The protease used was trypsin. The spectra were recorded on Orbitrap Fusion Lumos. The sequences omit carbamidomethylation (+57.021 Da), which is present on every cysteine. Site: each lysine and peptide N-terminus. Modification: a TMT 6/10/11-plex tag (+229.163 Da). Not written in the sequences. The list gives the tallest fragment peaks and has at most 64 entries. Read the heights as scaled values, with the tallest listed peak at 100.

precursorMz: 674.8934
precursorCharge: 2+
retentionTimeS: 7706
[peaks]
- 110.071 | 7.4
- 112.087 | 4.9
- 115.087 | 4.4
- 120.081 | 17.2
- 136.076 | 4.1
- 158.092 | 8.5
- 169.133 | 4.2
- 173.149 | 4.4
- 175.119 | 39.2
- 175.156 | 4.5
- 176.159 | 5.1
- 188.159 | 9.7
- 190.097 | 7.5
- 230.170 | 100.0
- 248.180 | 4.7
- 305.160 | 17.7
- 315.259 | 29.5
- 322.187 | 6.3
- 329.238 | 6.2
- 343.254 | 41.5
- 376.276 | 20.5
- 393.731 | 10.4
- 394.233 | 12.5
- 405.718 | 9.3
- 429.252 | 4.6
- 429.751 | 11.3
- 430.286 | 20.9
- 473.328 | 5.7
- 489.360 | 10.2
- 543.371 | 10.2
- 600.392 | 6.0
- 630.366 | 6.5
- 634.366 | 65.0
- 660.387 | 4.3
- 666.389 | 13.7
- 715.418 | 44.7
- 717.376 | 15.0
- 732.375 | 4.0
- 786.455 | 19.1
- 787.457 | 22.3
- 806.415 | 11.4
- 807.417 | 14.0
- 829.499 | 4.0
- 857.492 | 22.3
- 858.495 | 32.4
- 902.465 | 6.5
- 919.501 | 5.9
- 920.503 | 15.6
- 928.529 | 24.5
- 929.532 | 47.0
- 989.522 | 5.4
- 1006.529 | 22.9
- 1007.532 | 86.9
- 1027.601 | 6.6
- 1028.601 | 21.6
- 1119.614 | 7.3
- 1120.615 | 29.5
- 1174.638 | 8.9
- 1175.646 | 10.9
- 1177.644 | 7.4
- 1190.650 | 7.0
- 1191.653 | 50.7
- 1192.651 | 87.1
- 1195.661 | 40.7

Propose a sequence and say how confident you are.
ISLGDAAAVFR [confident, 99%]

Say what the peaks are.
| m/z | ion |
|---|---|
| 112.087 | Imm-R-NH3 |
| 120.081 | Imm-F |
| 158.092 | y1-NH3 |
| 175.119 | y1 |
| 230.170 | whole tag |
| 305.160 | y2-NH3 |
| 315.259 | a1 |
| 322.187 | y2 |
| 343.254 | b1 |
| 430.286 | b2 |
| 543.371 | b3 |
| 600.392 | b4 |
| 634.366 | y6 |
| 715.418 | b5 |
| 786.455 | b6 |
| 806.415 | y8 |
| 829.499 | a7 |
| 857.492 | b7 |
| 902.465 | y9-NH3 |
| 919.501 | y9 |
| 928.529 | b8 |
| 1006.529 | y10 |
| 1027.601 | b9 |

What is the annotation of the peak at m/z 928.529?
Ion b8 is the peak at m/z 928.529: the first 8 residues (ISLGDAAA), charge 1+.

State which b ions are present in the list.
b1, b2, b3, b4, b5, b6, b7, b8 and b9.